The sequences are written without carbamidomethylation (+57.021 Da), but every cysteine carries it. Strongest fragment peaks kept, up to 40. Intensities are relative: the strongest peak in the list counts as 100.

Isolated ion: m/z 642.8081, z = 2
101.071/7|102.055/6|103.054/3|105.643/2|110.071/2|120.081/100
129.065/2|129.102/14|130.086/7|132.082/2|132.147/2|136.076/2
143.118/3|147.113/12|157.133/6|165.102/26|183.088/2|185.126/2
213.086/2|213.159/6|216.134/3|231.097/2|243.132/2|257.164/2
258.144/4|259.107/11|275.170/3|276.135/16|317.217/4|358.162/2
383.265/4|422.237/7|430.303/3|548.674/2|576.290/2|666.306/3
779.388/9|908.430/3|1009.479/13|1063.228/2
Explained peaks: [(120.08, "immonium F"), (276.14, "b2"), (129.10, "y1-H2O"), (1009.48, "y8"), (147.11, "y1"), (259.11, "b2-NH3"), (779.39, "y6"), (101.07, "immonium Q"), (422.24, "y3"), (130.09, "y1-NH3"), (102.06, "immonium E"), (258.14, "y2-NH3"), (908.43, "y7"), (666.31, "y5"), (275.17, "y2"), (243.13, "int EI"), (213.09, "int TE-H2O"), (231.10, "int TE"), (358.16, "int IED")]
Candidate sequences:
  FQTEIEDFQK [0.99]
Modifications: none
Cleavages seen: 7 of 9
From protein: Cytotoxin associated protein A (cagA, Q14U67)
Organism: Helicobacter pylori
Residues whose order the peaks leave open: F1-Q2, E6-D7

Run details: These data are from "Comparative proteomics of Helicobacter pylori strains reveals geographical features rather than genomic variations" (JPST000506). Proteolytic enzyme: trypsin.